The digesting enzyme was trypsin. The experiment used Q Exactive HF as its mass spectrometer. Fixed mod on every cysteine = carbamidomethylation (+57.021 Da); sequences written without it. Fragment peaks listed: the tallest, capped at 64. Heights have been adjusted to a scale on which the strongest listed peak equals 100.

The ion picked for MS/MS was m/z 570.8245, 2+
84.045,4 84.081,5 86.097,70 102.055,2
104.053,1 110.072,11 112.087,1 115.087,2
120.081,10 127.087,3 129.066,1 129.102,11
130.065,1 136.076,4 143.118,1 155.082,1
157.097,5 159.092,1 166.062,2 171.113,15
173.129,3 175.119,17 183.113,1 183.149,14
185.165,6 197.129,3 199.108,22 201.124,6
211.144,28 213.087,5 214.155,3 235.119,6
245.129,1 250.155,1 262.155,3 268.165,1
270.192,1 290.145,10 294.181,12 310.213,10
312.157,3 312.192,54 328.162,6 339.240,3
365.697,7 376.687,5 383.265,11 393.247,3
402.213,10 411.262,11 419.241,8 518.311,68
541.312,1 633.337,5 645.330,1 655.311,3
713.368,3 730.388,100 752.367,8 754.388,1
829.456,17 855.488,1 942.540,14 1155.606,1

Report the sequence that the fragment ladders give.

At charge 2+, a precursor m/z of 570.8245 gives a neutral mass of 1139.634 Da.

The y ions, taken from the C-terminus, build up from water plus a proton (19.018):
y1 175.119: +156.101 = R
y3 419.241: +244.122 = a gap that could be F + P, or L/I + M
y4 518.311: +99.070 = V
y5 633.337: +115.026 = D
y6 730.388: +97.051 = P
y7 829.456: +99.068 = V
y8 942.540: +113.084 = L/I
Gap from the last y ion to MH+: 198.10 = a gap that could be P + T

With a proton (1.007) as the starting point, the b ladder from the N-terminus reads:
b2 199.108: +198.101 = a gap that could be P + T
b3 312.192: +113.084 = L/I
b4 411.262: +99.070 = V

So far the sequence reads [gap 198.101]LVPDV[gap 244.122]R, with masses in place of the unread parts. Leu and Ile weigh the same, so both are written L.

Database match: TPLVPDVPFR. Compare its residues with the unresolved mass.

198.101 Da is TP, whose residues add up to 198.100.
244.122 Da is PF, whose residues add up to 244.121.
The whole peptide comes to 1139.634 Da, against 1139.634 measured.

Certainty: 99%
Peaks accounted for: {"86.097": "Imm-L/I", "112.087": "Imm-R-NH3", "120.081": "Imm-F", "171.113": "a2", "175.119": "y1", "183.149": "PL-CO internal", "197.129": "VP internal", "199.108": "b2", "211.144": "PL internal", "213.087": "PD internal", "245.129": "PF internal", "294.181": "b3-H2O", "310.213": "PLV internal", "312.157": "VPD internal", "312.192": "b3", "365.697": "y6^2", "383.265": "a4", "393.247": "b4-H2O", "402.213": "y3-NH3", "411.262": "b4", "419.241": "y3", "518.311": "y4", "633.337": "y5", "713.368": "y6-NH3", "730.388": "y6", "829.456": "y7", "942.540": "y8"}